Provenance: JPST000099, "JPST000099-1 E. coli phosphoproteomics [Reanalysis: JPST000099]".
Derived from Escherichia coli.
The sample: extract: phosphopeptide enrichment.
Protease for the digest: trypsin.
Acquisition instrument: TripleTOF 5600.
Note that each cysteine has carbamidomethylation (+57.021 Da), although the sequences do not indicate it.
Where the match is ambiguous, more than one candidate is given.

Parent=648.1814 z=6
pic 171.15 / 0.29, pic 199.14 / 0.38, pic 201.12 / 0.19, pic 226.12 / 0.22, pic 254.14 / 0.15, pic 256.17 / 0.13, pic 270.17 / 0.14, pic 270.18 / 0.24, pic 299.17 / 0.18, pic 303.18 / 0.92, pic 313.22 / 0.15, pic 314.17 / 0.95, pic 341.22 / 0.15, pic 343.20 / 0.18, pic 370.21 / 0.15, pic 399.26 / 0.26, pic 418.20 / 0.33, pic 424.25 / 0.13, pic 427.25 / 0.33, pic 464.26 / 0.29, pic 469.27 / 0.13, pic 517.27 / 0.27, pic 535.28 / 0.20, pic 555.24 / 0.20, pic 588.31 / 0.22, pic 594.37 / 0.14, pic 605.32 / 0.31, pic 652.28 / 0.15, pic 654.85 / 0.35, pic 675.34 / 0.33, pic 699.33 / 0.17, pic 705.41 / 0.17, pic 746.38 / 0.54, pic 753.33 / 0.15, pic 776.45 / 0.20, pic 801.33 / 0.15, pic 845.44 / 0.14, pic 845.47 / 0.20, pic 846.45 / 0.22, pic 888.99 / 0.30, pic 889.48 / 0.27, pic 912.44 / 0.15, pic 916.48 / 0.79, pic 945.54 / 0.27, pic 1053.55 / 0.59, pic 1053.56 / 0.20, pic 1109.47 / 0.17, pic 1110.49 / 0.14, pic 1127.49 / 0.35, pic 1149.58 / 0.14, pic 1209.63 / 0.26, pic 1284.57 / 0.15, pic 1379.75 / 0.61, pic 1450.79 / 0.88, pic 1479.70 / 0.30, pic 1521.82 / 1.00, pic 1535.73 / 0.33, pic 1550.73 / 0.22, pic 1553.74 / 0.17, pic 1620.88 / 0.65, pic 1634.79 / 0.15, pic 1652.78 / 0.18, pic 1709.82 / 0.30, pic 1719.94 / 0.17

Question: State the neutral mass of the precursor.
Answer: (m/z − 1.00728) × 6 = 3883.045 Da.

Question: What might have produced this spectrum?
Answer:
1) VVDIPQMGTHSTADTVGLTALGVVAAAVGVHAVASAVDQR: 99%

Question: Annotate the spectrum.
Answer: y16 at 1521.82, b3 at 314.17, y2 at 303.18, y15 at 1450.79, y9 at 916.48, y17 at 1620.88, y14 at 1379.75, y10 at 1053.55, y7 at 746.38, y13(2+) at 654.85, b4 at 427.25, y3 at 418.20, y6 at 675.34, b15-H2O at 1535.73, y12(2+) at 605.32, y19(2+) at 888.99, b17 at 1709.82, a2 at 171.15, y4 at 517.27, y20(2+) at 945.54, a4 at 399.26, y12 at 1209.63, internal VGL at 270.18, internal PQ at 226.12, y5 at 588.31, internal GLTA at 343.20, b16 at 1652.78, b15 at 1553.74, y18 at 1719.94, b16-H2O at 1634.79, internal ALGV at 341.22, y8 at 845.44, internal GVV at 256.17

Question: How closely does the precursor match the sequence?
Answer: The error is +4.8 ppm relative to the theoretical m/z of 648.1783.